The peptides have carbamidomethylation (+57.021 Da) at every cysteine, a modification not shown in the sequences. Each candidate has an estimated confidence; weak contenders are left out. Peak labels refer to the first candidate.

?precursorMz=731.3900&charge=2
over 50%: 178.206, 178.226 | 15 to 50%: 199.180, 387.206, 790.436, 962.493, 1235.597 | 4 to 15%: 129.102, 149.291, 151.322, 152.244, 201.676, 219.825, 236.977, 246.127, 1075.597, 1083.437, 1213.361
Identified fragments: y7 790.436, y9 962.493, y11 1235.597, b3 387.206, y1-H2O 129.102, a2 199.180
Peptide call: IICLGDSAVGK[+114.0429]SK - 0.85
Formula: C61H108N18O21S | Neutral mass: 1460.765 Da | Order not fixed by the main ion series: G5-D6, S7-K13

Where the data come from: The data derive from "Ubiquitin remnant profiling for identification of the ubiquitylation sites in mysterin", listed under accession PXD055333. organism=Homo sapiens. Sample details: strain: HEK293T; material: cells; genotype: mysterin wild type overexpression; extract: K-ε-GG ubiquitin remnant peptide enrichment. The proteins had been digested by trypsin. These are HCD spectra acquired on Orbitrap Fusion Lumos.